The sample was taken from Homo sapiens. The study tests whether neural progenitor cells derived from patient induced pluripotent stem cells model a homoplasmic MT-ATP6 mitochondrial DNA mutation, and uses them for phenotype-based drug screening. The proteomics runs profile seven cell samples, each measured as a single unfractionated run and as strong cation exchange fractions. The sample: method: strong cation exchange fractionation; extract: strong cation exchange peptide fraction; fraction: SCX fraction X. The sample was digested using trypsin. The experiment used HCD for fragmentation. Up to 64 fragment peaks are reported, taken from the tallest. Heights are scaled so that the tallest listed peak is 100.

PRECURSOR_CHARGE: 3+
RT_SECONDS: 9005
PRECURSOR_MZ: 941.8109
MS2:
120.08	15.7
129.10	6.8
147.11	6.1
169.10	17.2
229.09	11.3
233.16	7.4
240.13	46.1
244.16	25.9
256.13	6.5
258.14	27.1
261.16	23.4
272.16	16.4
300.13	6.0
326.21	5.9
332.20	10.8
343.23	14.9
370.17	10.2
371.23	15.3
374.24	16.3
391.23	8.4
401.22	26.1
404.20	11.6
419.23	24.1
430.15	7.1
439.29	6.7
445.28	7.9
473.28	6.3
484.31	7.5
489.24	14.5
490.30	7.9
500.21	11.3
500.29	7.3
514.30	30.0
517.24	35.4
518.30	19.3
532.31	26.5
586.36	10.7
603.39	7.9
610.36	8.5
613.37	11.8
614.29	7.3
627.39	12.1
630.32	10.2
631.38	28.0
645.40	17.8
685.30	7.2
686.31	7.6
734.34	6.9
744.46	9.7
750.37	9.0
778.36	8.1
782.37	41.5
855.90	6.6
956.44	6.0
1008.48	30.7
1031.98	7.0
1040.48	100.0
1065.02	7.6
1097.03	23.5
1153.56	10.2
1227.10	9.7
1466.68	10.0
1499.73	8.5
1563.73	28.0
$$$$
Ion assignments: 147.11 [y1] | 244.16 [y2] | 404.20 [y3] | 778.36 [y6] | 1466.68 [y12] | 1563.73 [y13] | 782.37 [y13²⁺] | 855.90 [y14²⁺] | 956.44 [y16²⁺] | 1040.48 [y18²⁺] | 1097.03 [y19²⁺] | 1153.56 [y20²⁺] | 1227.10 [y21²⁺] | 258.14 [b3] | 371.23 [b4] | 518.30 [b5] | 631.38 [b6] | 744.46 [b7] | 129.10 [y1-H2O] | 1499.73 [y13-CH4SO] | 750.37 [y13-CH4SO²⁺] | 1008.48 [y18-CH4SO²⁺] | 1031.98 [y18-NH3²⁺] | 1065.02 [y19-CH4SO²⁺] | 169.10 [b2-H2O] | 240.13 [b3-H2O] | 500.29 [b5-H2O] | 613.37 [b6-H2O] | 343.23 [a4] | 490.30 [a5] | 603.39 [a6] | 233.16 [int. LF-CO] | 256.13 [int. PAS] | 261.16 [int. LF] | 272.16 [int. SAL] | 332.20 [int. ALF] | 370.17 [int. PASN] | 374.24 [int. LFL] | 419.23 [int. SALF] | 445.28 [int. ALFL] | 517.24 [int. PASNF] | 614.29 [int. PASNFP] | 120.08 [imm. F]
Candidate: VSALFLLPASNFPPPHLEDNM[Oxidation]LC[Carbamidomethyl]PK 99%
Chemical formula: C129H199N31O36S2 | Theoretical neutral mass: 2822.4135 Da | Taxon: Homo sapiens